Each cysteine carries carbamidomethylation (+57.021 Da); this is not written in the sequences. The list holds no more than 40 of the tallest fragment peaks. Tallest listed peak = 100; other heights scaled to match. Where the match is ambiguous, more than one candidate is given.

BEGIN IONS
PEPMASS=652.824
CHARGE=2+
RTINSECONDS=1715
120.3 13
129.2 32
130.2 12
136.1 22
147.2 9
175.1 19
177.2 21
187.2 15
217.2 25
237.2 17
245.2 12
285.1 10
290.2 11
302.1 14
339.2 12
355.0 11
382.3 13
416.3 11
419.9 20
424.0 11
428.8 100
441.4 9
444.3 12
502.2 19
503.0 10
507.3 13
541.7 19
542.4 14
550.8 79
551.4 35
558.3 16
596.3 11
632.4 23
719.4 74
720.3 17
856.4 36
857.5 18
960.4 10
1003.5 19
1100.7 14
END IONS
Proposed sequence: GFPFHSSEIQR
P(correct): 99%
Chemical formula: C59H85N17O17
Calculated monoisotopic mass: 1303.6309 Da
Matched intensity: 58%
Bond coverage: 7 of 10
From protein: Amyloid beta precursor like protein 1 (APLP1, P51693)
Location: 557-567
Organism: Homo sapiens
Matched peaks:
| m/z | ion |
|---|---|
| 175.1 | y1 |
| 416.3 | y3 |
| 632.4 | y5 |
| 719.4 | y6 |
| 856.4 | y7 |
| 428.8 | y7(2+) |
| 1003.5 | y8 |
| 1100.7 | y9 |
| 550.8 | y9(2+) |
| 302.1 | b3 |
| 419.9 | y7-18(2+) |
| 187.2 | b2-18 |
| 177.2 | a2 |
| 558.3 | a5 |
| 720.3 | y6 iso1 |
| 857.5 | y7 iso1 |

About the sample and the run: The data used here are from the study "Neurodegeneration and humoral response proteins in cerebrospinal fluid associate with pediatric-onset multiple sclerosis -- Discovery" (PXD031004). The sample was sourced from Homo sapiens. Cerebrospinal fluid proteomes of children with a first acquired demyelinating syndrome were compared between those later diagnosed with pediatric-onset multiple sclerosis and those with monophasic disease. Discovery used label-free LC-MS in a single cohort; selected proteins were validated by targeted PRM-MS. Experimental condition: material: cerebrospinal fluid; time: first demyelinating attack. The digest was prepared with trypsin. Recorded on Orbitrap Fusion. MS2 resolution: low (0.5 m/z tolerance).